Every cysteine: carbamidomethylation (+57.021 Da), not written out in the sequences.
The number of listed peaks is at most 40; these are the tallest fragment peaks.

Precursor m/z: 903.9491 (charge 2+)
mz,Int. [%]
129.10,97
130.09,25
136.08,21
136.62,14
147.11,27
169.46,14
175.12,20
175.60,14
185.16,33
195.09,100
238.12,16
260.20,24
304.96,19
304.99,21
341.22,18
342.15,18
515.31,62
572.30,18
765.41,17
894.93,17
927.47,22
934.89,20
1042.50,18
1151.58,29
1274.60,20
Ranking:
1) HGFSNITGIDYSPSAIK (confident, 99%)
Formula: C81H123N21O26 | Calculated monoisotopic mass: 1805.8948 Da | Error: -6.2 ppm | Matched intensity: 71% | Bond coverage: 8 of 16 | Protein match: EEF1A lysine methyltransferase 2 (Eef1akmt2, Q9D853) | Taxon: Mus musculus | Neutral mass: 1805.884 Da | Order not shown by the fragments: H1-G2, S4-I6, T7-I9, Y11-S12, P13-A15
What each peak is:
mz,ion
129.10,y1-H2O
130.09,y1-NH3
136.08,imm. Y
147.11,y1
195.09,b2
260.20,y2
342.15,b3
515.31,y5
765.41,y7
894.93,precursor-H2O 2+
927.47,b9
1042.50,b10
1151.58,y11
1274.60,b12-H2O

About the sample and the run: Taxonomy: Mus musculus. Lysis in urea/thiourea/SDS buffer, DTT reduction, IAM alkylation, trypsin digestion; high-pH reversed-phase fractionation into five fractions; Ultimate 3000 nanoLC with Q Exactive HF data-dependent MS/MS. Recorded for this sample: material: male germ cells; fraction: fraction 4. Digestion enzyme: trypsin. MS instrument: Q Exactive HF | fragmentation: HCD.